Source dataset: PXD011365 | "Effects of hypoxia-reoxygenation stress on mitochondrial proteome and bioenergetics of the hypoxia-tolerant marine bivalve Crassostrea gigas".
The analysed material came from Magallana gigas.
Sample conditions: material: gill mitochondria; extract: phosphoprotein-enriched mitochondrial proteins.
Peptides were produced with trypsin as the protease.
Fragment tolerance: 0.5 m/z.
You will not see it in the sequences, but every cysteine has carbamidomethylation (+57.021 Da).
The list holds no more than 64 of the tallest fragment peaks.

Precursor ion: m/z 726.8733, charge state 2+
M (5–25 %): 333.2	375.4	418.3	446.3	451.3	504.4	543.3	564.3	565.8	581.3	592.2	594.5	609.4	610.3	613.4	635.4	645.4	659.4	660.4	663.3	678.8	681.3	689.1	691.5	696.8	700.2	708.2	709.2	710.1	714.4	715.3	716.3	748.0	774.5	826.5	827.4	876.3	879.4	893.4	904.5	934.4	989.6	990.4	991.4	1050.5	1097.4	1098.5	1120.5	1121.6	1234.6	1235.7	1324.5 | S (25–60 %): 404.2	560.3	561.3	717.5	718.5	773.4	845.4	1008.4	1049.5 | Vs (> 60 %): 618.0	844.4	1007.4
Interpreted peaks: 404.2 is y(3); 560.3 is y(4); 659.4 is y(5); 773.4 is y(6); 844.4 is y(7); 1007.4 is y(8); 504.4 is y(8)++; 1120.5 is y(9); 1234.6 is y(10); 618.0 is y(10)++; 691.5 is y(11)++; 333.2 is b(3); 446.3 is b(4); 609.4 is b(5); 893.4 is b(8); 1049.5 is b(9); 543.3 is y(4)-NH3; 826.5 is y(7)-H2O; 827.4 is y(7)-NH3; 989.6 is y(8)-H2O; 990.4 is y(8)-NH3; 592.2 is b(5)-NH3; 663.3 is b(6)-NH3; 418.3 is a(4); 581.3 is a(5); 717.5 is precursor-H2O++; 610.3 is b(5) isotope; 660.4 is y(5) isotope; 774.5 is y(6) isotope; 845.4 is y(7) isotope; 991.4 is y(8)-NH3 isotope; 1008.4 is y(8) isotope; 1050.5 is b(9) isotope; 1121.6 is y(9) isotope; 1235.7 is y(10) isotope
Sequence: AFNLYANVRPCK
Confidence: 0.99
Close rivals: -
Precursor mass error: -1.6 ppm; Backbone bonds with an ion: 9 of 11; Precursor neutral mass: 1451.732 Da; Residues the ladder does not order: P10-K12